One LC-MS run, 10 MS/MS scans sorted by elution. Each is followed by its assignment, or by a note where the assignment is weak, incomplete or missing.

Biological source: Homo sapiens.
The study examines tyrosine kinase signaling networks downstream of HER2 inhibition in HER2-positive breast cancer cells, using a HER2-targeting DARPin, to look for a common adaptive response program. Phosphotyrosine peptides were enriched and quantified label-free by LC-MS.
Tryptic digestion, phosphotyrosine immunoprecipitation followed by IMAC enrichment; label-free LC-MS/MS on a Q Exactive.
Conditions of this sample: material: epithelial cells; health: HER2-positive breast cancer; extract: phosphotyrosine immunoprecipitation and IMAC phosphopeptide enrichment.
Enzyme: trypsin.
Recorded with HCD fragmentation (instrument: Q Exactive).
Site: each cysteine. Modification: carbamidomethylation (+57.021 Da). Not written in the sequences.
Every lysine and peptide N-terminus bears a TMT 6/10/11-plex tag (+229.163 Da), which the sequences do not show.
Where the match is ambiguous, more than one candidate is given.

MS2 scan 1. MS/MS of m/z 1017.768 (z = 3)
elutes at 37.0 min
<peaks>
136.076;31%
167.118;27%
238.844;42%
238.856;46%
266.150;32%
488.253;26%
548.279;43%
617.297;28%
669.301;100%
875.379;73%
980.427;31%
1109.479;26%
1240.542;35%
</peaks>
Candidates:
#1 EEEEEAYY[Phospho]PPAPPPYSETDSQASR	85%
Organism: Homo sapiens
Observed mass: 3050.282 Da
Stretches of unproven order: E1-E2, A6-Y7, Y8-P12, P14-Y15, S16-D19, S20-R24
Peak annotations: 548.279: y5 | 980.427: y9 | 1240.542: y11 | 669.301: y12++ | 488.253: b2 | 617.297: b3 | 875.379: b5 | 1109.479: b7 | 266.150: internal PPA | 136.076: immonium Y

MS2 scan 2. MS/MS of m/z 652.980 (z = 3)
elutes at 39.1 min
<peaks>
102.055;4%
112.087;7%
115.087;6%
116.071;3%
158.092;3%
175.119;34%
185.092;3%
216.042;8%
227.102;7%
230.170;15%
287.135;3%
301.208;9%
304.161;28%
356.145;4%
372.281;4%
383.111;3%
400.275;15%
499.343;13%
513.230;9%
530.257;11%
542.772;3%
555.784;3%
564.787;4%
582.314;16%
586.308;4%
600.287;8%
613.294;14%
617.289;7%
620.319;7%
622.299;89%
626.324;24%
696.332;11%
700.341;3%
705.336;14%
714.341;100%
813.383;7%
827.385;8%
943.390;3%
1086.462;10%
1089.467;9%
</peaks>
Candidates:
#1 AVVY[Phospho]RETDPSPEER	95%
#2 AVVYRET[Phospho]DPSPEER	5%
Localization is not certain.
Organism: Homo sapiens
Observed mass: 1955.918 Da
Stretches of unproven order: Y4-T7, P11-E12
Peak annotations (best match): 175.119: y1 | 304.161: y2 | 530.257: y4 | 617.289: y5 | 714.341: y6 | 301.208: b1 | 400.275: b2 | 499.343: b3 | 564.787: b7++ | 622.299: b8++ | 827.385: b12++ | 158.092: y1-NH3 | 287.135: y2-NH3 | 513.230: y4-NH3 | 696.332: y6-H2O | 555.784: b7-H2O++ | 613.294: b8-H2O++ | 705.336: b10-H2O++ | 372.281: a2 | 620.319: p-H3PO4+++ | 185.092: internal PS | 227.102: internal PE | 356.145: internal PEE | 102.055: immonium E | 112.087: immonium R-NH3 | 216.042: immonium Y(ph) | 230.170: whole tag

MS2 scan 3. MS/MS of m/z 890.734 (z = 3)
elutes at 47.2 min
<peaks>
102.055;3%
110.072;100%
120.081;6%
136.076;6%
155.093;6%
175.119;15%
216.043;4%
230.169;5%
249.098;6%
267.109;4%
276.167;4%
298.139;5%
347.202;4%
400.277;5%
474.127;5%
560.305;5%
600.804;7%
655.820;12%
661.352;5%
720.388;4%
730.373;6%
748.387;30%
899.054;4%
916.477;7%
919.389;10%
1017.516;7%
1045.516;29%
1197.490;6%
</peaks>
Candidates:
#1 GLCTSPAEHQYFMTEY[Phospho]VATR	90%
Organism: Homo sapiens
Observed mass: 2669.180 Da
Stretches of unproven order: G1-L2, P6-A7, H9-Q10, F12-M13, T14-V17
Peak annotations: 175.119: y1 | 276.167: y2 | 347.202: y3 | 919.389: y7 | 1197.490: y9 | 400.277: b2 | 560.305: b3 | 661.352: b4 | 748.387: b5 | 916.477: b7 | 1045.516: b8 | 655.820: b10++ | 730.373: b5-H2O | 720.388: a5 | 1017.516: a8 | 249.098: internal EH-H2O | 267.109: internal EH | 298.139: internal PAE | 474.127: internal TEY[Phospho] | 102.055: immonium E | 110.072: immonium H | 120.081: immonium F | 136.076: immonium Y | 216.043: immonium Y(ph) | 230.169: whole tag

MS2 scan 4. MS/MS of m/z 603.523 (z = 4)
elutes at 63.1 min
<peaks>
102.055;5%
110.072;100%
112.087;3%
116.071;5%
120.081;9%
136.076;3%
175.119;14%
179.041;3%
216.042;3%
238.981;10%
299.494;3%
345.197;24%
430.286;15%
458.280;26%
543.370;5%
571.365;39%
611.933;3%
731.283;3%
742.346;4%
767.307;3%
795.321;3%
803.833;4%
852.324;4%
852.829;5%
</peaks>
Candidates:
#1 DLLHNEDRHDDY[Phospho]FQER	90%
Organism: Homo sapiens
Observed mass: 2410.063 Da
Stretches of unproven order: N5-E15
Peak annotations: 175.119: y1 | 852.324: y12++ | 345.197: b1 | 458.280: b2 | 571.365: b3 | 430.286: a2 | 543.370: a3 | 102.055: immonium E | 110.072: immonium H | 112.087: immonium R-NH3 | 120.081: immonium F | 136.076: immonium Y | 216.042: immonium Y(ph) | 852.829: y12++ iso1

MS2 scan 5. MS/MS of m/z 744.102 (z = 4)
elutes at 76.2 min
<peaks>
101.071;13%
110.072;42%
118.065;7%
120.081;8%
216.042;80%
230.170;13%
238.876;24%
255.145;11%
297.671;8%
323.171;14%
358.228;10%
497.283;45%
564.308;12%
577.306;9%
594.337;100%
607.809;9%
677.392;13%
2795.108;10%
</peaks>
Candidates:
#1 QHS[Phospho]LPSSEHLGADGGLY[Phospho]QIPPQPR	75%
#2 QHSLPSS[Phospho]EHLGADGGLY[Phospho]QIPPQPR	5%
#3 QHSLPS[Phospho]SEHLGADGGLY[Phospho]QIPPQPR	5%
Localization is not certain.
Organism: Homo sapiens
Observed mass: 2972.379 Da
Peak annotations (best match): 497.283: y4 | 594.337: y5 | 297.671: y5++ | 358.228: b1 | 255.145: y2-NH3 | 577.306: y5-NH3 | 564.308: b3-H3PO4 | 677.392: b4-H3PO4 | 607.809: b9-H3PO4++ | 323.171: internal PPQ | 101.071: immonium Q | 110.072: immonium H | 216.042: immonium Y(ph) | 230.170: whole tag

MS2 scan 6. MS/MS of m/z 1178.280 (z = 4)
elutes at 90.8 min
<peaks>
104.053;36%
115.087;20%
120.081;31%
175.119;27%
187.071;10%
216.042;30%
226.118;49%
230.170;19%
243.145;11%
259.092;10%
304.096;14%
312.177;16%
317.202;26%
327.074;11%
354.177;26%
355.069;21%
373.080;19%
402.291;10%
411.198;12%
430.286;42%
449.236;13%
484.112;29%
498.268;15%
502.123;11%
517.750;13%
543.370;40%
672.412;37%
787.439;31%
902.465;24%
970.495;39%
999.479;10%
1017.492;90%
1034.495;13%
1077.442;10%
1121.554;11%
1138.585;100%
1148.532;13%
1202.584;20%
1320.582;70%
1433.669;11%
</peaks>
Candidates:
#1 SLLEDDDMGDLVDAEEY[Phospho]LVPQQGFFCPDPAPGAGGM[Oxidation]VHHR	85%
Organism: Homo sapiens
Observed mass: 4709.091 Da
Stretches of unproven order: G9-D10, V12-D28, P29-A30, P31-V37
Peak annotations: 175.119: y1 | 312.177: y2 | 449.236: y3 | 1034.495: y10 | 517.750: y10++ | 1202.584: y12 | 317.202: b1 | 430.286: b2 | 543.370: b3 | 672.412: b4 | 787.439: b5 | 902.465: b6 | 1017.492: b7 | 1148.532: b8 | 1320.582: b10 | 1433.669: b11 | 970.495: y10-CH4SO | 1138.585: y12-CH4SO | 999.479: b7-H2O | 402.291: a2 | 187.071: internal DA | 226.118: internal PQ | 259.092: internal EE | 304.096: internal DMG | 354.177: internal PQQ | 355.069: internal EY[Phospho]-H2O | 373.080: internal EY[Phospho] | 411.198: internal PQQG | 484.112: internal EEY[Phospho]-H2O | 502.123: internal EEY[Phospho] | 104.053: immonium M | 120.081: immonium F | 216.042: immonium Y(ph) | 230.170: whole tag

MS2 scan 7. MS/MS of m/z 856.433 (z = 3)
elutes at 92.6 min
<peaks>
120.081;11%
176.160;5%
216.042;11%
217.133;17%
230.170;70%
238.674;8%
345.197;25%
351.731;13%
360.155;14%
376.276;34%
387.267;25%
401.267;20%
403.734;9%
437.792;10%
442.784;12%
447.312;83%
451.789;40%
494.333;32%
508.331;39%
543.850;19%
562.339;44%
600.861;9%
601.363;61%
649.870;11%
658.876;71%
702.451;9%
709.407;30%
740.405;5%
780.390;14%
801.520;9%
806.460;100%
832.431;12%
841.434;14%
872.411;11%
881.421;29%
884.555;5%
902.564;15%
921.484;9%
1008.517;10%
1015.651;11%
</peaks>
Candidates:
#1 DKVTIADDY[Phospho]SDPFDAK	95%
Organism: Homo sapiens
Observed mass: 2566.277 Da
Stretches of unproven order: none
Peak annotations: 376.276: y1 | 447.312: y2 | 562.339: y3 | 709.407: y4 | 806.460: y5 | 403.734: y5++ | 921.484: y6 | 1008.517: y7 | 345.197: b1 | 702.451: b2 | 351.731: b2++ | 801.520: b3 | 401.267: b3++ | 902.564: b4 | 451.789: b4++ | 1015.651: b5 | 508.331: b5++ | 543.850: b6++ | 601.363: b7++ | 658.876: b8++ | 780.390: b9++ | 881.421: b11++ | 884.555: b4-H2O | 442.784: b4-H2O++ | 649.870: b8-H2O++ | 872.411: b11-H2O++ | 360.155: internal DPF | 120.081: immonium F | 216.042: immonium Y(ph) | 230.170: whole tag

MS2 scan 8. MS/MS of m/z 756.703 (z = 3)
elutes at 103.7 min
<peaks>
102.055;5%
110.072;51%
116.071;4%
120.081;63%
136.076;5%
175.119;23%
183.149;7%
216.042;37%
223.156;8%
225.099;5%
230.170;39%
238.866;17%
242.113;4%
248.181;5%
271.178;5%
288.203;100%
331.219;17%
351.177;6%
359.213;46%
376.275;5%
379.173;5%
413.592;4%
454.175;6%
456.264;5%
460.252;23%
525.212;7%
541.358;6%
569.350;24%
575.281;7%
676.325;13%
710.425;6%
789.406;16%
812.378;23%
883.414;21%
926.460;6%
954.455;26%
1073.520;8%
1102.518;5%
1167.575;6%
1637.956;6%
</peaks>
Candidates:
#1 EPLY[Phospho]AAFPGSHLTNGDLR isolated at M+1	85%
Observed mass: 2267.087 Da (M+1 peak)
Stretches of unproven order: F7-N14, G15-D16
Peak annotations: 175.119: y1 | 288.203: y2 | 460.252: y4 | 359.213: b1 | 456.264: b2 | 569.350: b3 | 812.378: b4 | 883.414: b5 | 954.455: b6 | 271.178: y2-NH3 | 575.281: y11-NH3++ | 331.219: a1 | 541.358: a3 | 926.460: a6 | 225.099: internal SH | 242.113: internal PGS | 379.173: internal PGSH | 454.175: internal PLY[Phospho] | 525.212: internal PLY[Phospho]A | 102.055: immonium E | 110.072: immonium H | 120.081: immonium F | 136.076: immonium Y | 216.042: immonium Y(ph) | 230.170: whole tag

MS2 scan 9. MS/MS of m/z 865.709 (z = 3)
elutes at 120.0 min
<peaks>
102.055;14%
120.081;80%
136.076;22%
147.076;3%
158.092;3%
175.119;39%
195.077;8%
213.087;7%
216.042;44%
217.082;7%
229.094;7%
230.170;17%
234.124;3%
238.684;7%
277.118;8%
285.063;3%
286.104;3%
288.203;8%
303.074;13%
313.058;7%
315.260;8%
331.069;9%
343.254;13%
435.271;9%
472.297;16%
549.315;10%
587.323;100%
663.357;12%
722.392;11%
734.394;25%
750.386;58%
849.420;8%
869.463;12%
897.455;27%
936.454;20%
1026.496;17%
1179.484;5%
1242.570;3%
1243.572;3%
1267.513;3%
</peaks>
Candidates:
#1 LEDYFETDSSY[Phospho]SDANNFIR	90%
Organism: Homo sapiens
Observed mass: 2594.105 Da
Stretches of unproven order: T7-D8
Peak annotations: 175.119: y1 | 288.203: y2 | 435.271: y3 | 549.315: y4 | 663.357: y5 | 734.394: y6 | 849.420: y7 | 936.454: y8 | 1179.484: y9 | 343.254: b1 | 472.297: b2 | 587.323: b3 | 750.386: b4 | 897.455: b5 | 1026.496: b6 | 1242.570: b8 | 158.092: y1-NH3 | 315.260: a1 | 722.392: a4 | 869.463: a5 | 217.082: internal TD | 229.094: internal NN | 277.118: internal FE | 303.074: internal SY[Phospho]-CO | 313.058: internal SY[Phospho]-H2O | 331.069: internal SY[Phospho] | 102.055: immonium E | 120.081: immonium F | 136.076: immonium Y | 216.042: immonium Y(ph) | 230.170: whole tag | 1243.572: b8 iso1

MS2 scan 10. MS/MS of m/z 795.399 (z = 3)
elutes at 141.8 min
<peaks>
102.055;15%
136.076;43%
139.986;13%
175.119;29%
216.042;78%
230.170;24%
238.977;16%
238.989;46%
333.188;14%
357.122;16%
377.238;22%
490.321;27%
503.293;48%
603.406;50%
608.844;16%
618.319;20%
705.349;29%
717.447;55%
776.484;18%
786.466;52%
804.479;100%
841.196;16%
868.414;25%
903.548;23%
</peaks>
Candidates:
#1 FLLNSVLY[Phospho]QEYSDVASAR	98%
Organism: Homo sapiens
Observed mass: 2383.175 Da
Stretches of unproven order: L7-E10, V14-A15, S16-A17
Peak annotations: 175.119: y1 | 333.188: y3 | 503.293: y5 | 618.319: y6 | 705.349: y7 | 868.414: y8 | 377.238: b1 | 490.321: b2 | 603.406: b3 | 717.447: b4 | 804.479: b5 | 903.548: b6 | 786.466: b5-H2O | 776.484: a5 | 357.122: internal LY[Phospho] | 102.055: immonium E | 136.076: immonium Y | 216.042: immonium Y(ph) | 230.170: whole tag